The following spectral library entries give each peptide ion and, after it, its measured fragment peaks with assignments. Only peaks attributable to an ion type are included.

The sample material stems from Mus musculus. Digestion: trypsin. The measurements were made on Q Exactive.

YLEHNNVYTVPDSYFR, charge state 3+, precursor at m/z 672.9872
- x 386.176 | int 2 | ann b6 2+
- x 392.685 | int 6 | ann y6 2+
- x 543.255 | int 3 | ann b4
- x 572.283 | int 31 | ann y4
- x 657.298 | int 5 | ann b5
- x 669.298 | int 2 | ann y5-H2O
- x 687.309 | int 19 | ann y5
- x 743.350 | int 3 | ann a6
- x 754.316 | int 4 | ann b6-NH3
- x 766.353 | int 2 | ann y6-H2O
- x 767.338 | int 6 | ann y6-NH3
- x 771.342 | int 24 | ann b6
- x 784.363 | int 100 | ann y6
- x 842.418 | int 9 | ann a7
- x 852.397 | int 2 | ann b7-H2O
- x 853.383 | int 8 | ann b7-NH3
- x 870.410 | int 34 | ann b7
- x 883.430 | int 9 | ann y7
- x 984.480 | int 21 | ann y8
- x 1016.455 | int 3 | ann b8-NH3
- x 1033.469 | int 8 | ann b8
- x 1116.512 | int 31 | ann b9-H2O
- x 1147.538 | int 11 | ann y9
Estimated probability: 0.99

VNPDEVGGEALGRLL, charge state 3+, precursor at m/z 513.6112
- x 185.092 | int 2 | ann internal-PD-CO
- x 186.124 | int 2 | ann a2
- x 187.071 | int 2 | ann internal-GE
- x 213.087 | int 7 | ann internal-PD
- x 214.117 | int 4 | ann b2
- x 244.093 | int 3 | ann internal-GGE
- x 286.198 | int 2 | ann y5 2+
- x 315.129 | int 1 | ann internal-GGEA
- x 327.210 | int 4 | ann internal-LGR
- x 342.129 | int 26 | ann internal-PDE
- x 401.288 | int 2 | ann y3
- x 441.197 | int 14 | ann internal-PDEV
- x 456.172 | int 7 | ann internal-NPDE
- x 458.309 | int 100 | ann y4
- x 537.229 | int 3 | ann b5-H2O
- x 538.215 | int 9 | ann b5-NH3
- x 555.240 | int 20 | ann b5
- x 571.393 | int 84 | ann y5
- x 637.280 | int 3 | ann b6-NH3
- x 642.430 | int 78 | ann y6
- x 771.471 | int 10 | ann y7
- x 828.489 | int 12 | ann y8
- x 885.516 | int 67 | ann y9
- x 984.575 | int 18 | ann y10
- x 1113.612 | int 11 | ann y11
- x 1228.643 | int 13 | ann y12
Estimated probability: 0.99

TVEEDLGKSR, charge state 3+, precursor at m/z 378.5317
- x 84.045 | int 8 | ann imm. E-H2O
- x 84.081 | int 12 | ann imm. K-NH3
- x 86.096 | int 48 | ann imm. L/I
- x 173.128 | int 45 | ann a2
- x 175.119 | int 23 | ann y1
- x 201.124 | int 18 | ann b2
- x 262.151 | int 14 | ann y2
- x 280.680 | int 9 | ann y5 2+
- x 390.246 | int 13 | ann y3
- x 393.707 | int 13 | ann y7-H2O 2+
- x 430.240 | int 8 | ann y4-NH3
- x 447.266 | int 100 | ann y4
- x 458.230 | int 54 | ann y8-H2O 2+
- x 467.234 | int 18 | ann y8 2+
- x 560.350 | int 47 | ann y5
- x 657.363 | int 20 | ann y6-H2O
- x 675.377 | int 68 | ann y6
- x 804.416 | int 47 | ann y7
Estimated probability: 0.99